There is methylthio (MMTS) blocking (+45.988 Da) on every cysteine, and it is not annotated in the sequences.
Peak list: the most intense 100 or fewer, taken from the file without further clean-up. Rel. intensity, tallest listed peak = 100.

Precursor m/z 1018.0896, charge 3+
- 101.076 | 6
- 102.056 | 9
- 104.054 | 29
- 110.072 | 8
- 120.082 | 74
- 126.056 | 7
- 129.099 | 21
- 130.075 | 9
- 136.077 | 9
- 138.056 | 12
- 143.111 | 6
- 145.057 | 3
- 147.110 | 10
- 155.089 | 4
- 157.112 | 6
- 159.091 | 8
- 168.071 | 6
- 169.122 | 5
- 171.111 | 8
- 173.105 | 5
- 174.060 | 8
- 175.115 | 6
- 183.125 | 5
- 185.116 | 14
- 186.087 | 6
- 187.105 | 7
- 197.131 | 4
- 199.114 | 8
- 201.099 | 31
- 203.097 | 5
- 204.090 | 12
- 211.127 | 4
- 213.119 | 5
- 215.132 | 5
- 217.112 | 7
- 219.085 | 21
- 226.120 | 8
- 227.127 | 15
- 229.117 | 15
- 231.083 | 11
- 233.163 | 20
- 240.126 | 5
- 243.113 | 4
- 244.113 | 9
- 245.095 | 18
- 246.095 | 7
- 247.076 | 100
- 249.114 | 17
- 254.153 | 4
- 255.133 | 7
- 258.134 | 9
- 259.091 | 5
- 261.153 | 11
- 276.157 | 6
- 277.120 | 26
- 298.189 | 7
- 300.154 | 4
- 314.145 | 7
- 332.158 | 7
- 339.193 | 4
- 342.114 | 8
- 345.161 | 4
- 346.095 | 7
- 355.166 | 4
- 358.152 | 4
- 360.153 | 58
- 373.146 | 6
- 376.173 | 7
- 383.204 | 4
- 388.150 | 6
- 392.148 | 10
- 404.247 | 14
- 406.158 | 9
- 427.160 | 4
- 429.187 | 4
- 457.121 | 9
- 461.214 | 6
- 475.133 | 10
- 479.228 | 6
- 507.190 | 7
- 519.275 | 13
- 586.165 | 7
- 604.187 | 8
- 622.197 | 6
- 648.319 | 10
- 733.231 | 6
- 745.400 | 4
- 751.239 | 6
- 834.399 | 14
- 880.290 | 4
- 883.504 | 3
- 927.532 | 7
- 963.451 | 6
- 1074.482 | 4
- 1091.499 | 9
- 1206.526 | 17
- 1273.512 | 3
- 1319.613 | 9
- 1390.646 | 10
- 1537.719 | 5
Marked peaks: y_1 +K = 147.110, y_2 +E = 276.157, y_3 +K = 404.247, y_4 +D = 519.275, y_5 +E = 648.319, y_6 +W = 834.399, y_7 +E = 963.451, y_8 +Q = 1091.499, y_9 +D = 1206.526, y_10 +I = 1319.613, y_11 +A = 1390.646, y_12 +F = 1537.719, y_20(2+) = 1273.512, b_2 +MD = 247.076, b_3 +L = 360.153, y_8-17 = 1074.482, a_3 = 332.158, int(AID) = 300.154, int(EFE-18) = 388.150, int(FED) = 392.148, int(EFE) = 406.158, int(EDDD) = 475.133, Imm-E = 102.056, Imm-M = 104.054, Imm-F = 120.082, Imm-W = 159.091
Candidates, best first:
  MDLFEDDDEFEEFAIDQEWEDKEK, 99%
Chemical formula: C134H186N28O52S; Theoretical neutral mass: 3051.2492 Da; Mass error: -0.7 ppm; Intensity explained: 43%; Cleavages seen: 15 of 23; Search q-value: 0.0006; Measured neutral mass: 3051.247 Da; Stretches of unproven order: M1-D2, E5-E12

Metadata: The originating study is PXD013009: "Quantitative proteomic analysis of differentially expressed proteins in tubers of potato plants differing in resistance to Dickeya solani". The sample analysed here came from Solanum tuberosum. Lyophilized tuber tissue solubilized in ammonium bicarbonate/SDS, acetone precipitated, Lys-C and trypsin digested; nanoACQUITY BEH C18 nano-LC (5-35% acetonitrile, 180 min) coupled to Q Exactive, data-dependent MS/MS. Enzymatic digestion was performed using trypsin. Instrument of acquisition: Q Exactive.